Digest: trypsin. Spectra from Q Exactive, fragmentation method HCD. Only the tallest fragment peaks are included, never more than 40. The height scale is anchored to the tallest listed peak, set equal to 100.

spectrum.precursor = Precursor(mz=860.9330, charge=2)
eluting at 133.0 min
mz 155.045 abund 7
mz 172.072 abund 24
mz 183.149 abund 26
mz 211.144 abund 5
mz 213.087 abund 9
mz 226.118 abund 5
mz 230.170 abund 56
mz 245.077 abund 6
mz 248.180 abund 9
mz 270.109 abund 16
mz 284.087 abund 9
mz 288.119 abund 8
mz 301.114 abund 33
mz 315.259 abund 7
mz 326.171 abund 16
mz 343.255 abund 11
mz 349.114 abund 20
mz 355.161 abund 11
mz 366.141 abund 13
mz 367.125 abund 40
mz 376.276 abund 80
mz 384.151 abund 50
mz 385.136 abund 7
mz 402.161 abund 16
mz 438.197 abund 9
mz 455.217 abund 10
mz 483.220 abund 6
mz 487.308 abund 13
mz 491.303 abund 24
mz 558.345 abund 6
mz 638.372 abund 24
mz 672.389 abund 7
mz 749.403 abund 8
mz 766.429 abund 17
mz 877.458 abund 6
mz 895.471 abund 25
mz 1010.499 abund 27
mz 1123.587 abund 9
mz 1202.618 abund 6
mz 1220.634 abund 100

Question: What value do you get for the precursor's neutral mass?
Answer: 1719.851 Da. Working: subtract the proton mass 1.00728 from the m/z, then multiply by 2.

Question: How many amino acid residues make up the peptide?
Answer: 13 residues long.

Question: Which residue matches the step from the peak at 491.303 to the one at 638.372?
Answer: The step is 147.069; phenylalanine (F) has residue mass 147.068 and matches it.

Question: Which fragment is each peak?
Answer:
* 376.276 = y1 +K(tmt)
* 491.303 = y2 +D
* 638.372 = y3 +F
* 766.429 = y4 +Q
* 895.471 = y5 +E
* 1010.499 = y6 +D
* 1123.587 = y7 +I
* 1220.634 = y8 +P
* 172.072 = b2 +NG
* 301.114 = b3 +E
* 402.161 = b4 +T
* 749.403 = y4-NH3
* 877.458 = y5-H2O
* 1202.618 = y8-H2O
* 155.045 = b2-NH3
* 284.087 = b3-NH3
* 384.151 = b4-H2O
* 385.136 = b4-NH3
* 483.220 = b5-H2O
* 183.149 = int. PI-CO
* 211.144 = int. PI
* 245.077 = int. DE
* 270.109 = int. GET-H2O
* 288.119 = int. GET
* 326.171 = int. PID
* 455.217 = int. PIDE
* 230.170 = whole tag

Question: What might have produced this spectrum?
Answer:
* NGETVPIDEQFDK(tmt) | 0.99

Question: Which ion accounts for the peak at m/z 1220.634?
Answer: The m/z 1220.634 peak is y8, meaning the last 8 residues (PIDEQFDK), charge 1+.